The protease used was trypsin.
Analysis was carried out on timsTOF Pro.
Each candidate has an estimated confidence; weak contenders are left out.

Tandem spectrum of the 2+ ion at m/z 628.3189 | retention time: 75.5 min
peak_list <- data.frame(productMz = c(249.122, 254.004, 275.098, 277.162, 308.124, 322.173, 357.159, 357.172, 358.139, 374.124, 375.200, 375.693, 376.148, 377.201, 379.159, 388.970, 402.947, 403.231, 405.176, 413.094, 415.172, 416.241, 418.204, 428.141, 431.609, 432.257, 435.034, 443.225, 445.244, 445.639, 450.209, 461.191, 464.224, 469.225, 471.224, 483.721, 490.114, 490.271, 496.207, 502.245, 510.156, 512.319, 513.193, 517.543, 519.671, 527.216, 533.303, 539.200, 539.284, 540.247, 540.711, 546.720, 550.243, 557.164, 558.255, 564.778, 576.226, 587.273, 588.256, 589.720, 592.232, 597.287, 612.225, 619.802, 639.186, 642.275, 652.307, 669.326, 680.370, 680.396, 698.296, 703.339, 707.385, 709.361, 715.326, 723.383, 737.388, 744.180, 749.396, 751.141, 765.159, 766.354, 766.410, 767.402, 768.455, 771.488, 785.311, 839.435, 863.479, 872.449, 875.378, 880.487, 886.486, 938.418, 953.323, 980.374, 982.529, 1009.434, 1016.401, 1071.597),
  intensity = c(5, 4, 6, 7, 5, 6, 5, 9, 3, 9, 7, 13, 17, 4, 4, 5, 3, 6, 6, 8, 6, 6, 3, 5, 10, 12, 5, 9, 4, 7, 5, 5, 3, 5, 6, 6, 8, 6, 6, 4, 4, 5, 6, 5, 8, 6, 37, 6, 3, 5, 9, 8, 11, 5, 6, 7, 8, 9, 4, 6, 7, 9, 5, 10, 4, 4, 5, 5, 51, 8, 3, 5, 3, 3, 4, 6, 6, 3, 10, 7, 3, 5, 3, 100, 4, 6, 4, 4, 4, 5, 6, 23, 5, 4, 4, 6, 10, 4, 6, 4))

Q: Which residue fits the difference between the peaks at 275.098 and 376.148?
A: The observed gap, 101.050, agrees with the residue mass of threonine (T), 101.048.

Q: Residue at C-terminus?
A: R (arginine).

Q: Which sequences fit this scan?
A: [Gln->pyro-Glu]-QYTLSFTGSIR
Confidence: very high, 99%

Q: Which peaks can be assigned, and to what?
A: {"275.098": "b2", "358.139": "b3-H2O", "375.200": "y7-H2O(2+)", "375.693": "y7-NH3(2+)", "376.148": "b3", "432.257": "y4", "471.224": "b4-H2O", "533.303": "y5", "558.255": "b5-H2O", "619.802": "precursor-NH3(2+)", "680.370": "y6", "749.396": "y7-H2O", "767.402": "y7", "880.487": "y8"}